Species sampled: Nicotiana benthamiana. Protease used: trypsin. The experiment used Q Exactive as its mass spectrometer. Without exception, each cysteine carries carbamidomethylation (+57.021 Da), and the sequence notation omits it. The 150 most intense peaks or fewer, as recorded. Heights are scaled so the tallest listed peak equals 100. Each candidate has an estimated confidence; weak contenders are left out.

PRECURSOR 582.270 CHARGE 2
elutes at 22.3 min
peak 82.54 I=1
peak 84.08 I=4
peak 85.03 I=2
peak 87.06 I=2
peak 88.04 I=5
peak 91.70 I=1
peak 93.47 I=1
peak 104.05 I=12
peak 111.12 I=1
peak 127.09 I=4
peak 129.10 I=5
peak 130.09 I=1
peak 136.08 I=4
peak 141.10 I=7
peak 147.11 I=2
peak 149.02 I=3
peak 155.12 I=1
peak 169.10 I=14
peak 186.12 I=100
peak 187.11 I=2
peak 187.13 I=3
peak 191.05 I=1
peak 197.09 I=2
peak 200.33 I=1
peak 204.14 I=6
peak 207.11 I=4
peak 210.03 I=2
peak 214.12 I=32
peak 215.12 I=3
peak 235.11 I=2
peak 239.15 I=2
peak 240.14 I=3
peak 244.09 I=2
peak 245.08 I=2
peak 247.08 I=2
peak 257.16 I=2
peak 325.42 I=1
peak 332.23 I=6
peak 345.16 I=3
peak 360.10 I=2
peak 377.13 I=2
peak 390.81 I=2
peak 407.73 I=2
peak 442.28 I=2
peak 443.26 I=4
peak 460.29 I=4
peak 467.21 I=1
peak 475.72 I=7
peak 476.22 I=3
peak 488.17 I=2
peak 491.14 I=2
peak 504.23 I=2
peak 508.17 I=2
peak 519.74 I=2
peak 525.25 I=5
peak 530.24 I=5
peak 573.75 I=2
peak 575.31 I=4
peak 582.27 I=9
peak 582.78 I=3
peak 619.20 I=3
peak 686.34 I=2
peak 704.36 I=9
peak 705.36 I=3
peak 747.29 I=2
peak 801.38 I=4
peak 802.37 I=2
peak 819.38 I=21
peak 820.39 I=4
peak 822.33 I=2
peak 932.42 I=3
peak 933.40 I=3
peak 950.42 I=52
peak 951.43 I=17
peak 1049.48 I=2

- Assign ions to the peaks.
  147.11 = y1 +K, 204.14 = y2 +G, 332.23 = y3 +K, 460.29 = y4 +Q, 575.31 = y5 +D, 704.36 = y6 +E, 819.38 = y7 +D, 950.42 = y8 +M, 475.72 = y8++, 525.25 = y9++ +V, 214.12 = b2 +NV, 345.16 = b3 +M, 129.10 = y1-H2O, 130.09 = y1-NH3, 187.11 = y2-NH3, 442.28 = y4-H2O, 443.26 = y4-NH3, 686.34 = y6-H2O, 801.38 = y7-H2O, 932.42 = y8-H2O, 933.40 = y8-NH3, 197.09 = b2-NH3, 87.06 = a1, 186.12 = a2, 573.75 = prec-NH3++, 582.27 = prec++, 244.09 = DQ internal, 245.08 = DE internal, 247.08 = MD internal, 257.16 = QK internal, 360.10 = DED internal, 488.17 = DEDQ internal, 491.14 = MDED internal, 84.08 = K-NH3 immonium, 88.04 = D immonium, 104.05 = M immonium, 187.13 = a2 isotope, 215.12 = b2 isotope, 476.22 = y8++ isotope, 705.36 = y6 isotope, 802.37 = y7-H2O isotope, 820.39 = y7 isotope, 951.43 = y8 isotope

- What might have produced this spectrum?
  {"NVMDEDQKGK": "99%"}

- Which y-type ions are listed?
  y1, y2, y3, y4, y5, y6, y7, y8 and y9.

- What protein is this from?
  LOW QUALITY PROTEIN: uncharacterized protein LOC104224837 (LOC104224837, A0A1U7W891, Nicotiana sylvestris), residues 664 to 673; it is shared, with other genes numbering 2.

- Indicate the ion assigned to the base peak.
  That peak, m/z 186.12, is a2: the first 2 residues (NV), charge 1+, minus CO.